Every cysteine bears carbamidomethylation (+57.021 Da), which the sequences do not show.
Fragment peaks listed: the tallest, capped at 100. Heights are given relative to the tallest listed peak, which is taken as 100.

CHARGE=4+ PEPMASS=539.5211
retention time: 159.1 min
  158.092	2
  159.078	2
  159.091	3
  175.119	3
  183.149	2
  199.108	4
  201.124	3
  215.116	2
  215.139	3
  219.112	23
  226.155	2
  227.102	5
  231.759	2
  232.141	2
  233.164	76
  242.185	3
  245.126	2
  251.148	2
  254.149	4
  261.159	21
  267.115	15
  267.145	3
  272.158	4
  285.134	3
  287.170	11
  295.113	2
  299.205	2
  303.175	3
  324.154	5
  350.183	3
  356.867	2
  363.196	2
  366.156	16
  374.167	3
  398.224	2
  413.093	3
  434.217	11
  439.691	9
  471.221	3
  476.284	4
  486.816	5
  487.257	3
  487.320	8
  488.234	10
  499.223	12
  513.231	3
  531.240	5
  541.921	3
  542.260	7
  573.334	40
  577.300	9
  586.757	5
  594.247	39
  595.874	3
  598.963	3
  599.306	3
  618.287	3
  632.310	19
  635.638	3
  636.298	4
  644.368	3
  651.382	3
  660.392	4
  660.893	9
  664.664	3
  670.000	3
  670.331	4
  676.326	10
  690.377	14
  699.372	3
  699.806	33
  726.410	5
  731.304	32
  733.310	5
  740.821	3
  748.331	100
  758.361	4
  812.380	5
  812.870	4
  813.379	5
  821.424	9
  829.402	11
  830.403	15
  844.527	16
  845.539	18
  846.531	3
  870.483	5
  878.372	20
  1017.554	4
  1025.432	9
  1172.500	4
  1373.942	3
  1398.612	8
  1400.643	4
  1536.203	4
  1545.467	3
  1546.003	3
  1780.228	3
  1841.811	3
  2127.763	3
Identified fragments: y_1 +R = 175.12; y_2 +G = 232.14; y_3 +A = 303.18; y_4 +M = 434.22; y_5 +C = 594.25; y_6 +H = 731.30; y_6^2 = 366.16; y_7 +F = 878.37; y_7^2 = 439.69; y_8 +F = 1025.43; y_9 +F = 1172.50; y_9^2 = 586.76; y_11 +PE = 1398.61; y_11^2 = 699.81; y_12^2 +P = 748.33; y_12^3 = 499.22; y_13^2 +K = 812.38; y_13^3 = 541.92; y_16^3 +TGI = 632.31; y_17^3 +L = 670.00; b_2 +FL = 261.16; y_1-17 = 158.09; y_2-17 = 215.12; a_2 = 233.16; internal TG = 159.08; internal PE-28 = 199.11; internal LT = 215.14; internal KP = 226.16; internal PE = 227.10; internal IK = 242.19; internal LTG-18 = 254.15; internal LTG = 272.16; internal FH = 285.13; internal GIK = 299.21; internal PPE = 324.15; internal PEF = 374.17; internal PPEF = 471.22; internal PPEFF = 618.29; y_17^3 13C = 670.33
Interpretation: FLTGIKPPEFFFHCMAGR
Match confidence: 0.99
Close rivals: none found
PTMs: only the fixed ones; Calculated monoisotopic mass: 2154.0543 Da; Protein match: DNA-directed RNA polymerase I subunit RPA1 (POLR1A, O95602); Protein's organism: Homo sapiens; Stretches of unproven order: T3-I5, P8-E9

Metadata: The sample is from Homo sapiens. Experimental condition: strain: K562; treatment: none (nuclear proteome); extract: nuclear extract, FASP digest; method: label-free, SAX fractionation; fraction: SAX pH 4. Protease used: trypsin. Spectra were acquired by HCD fragmentation.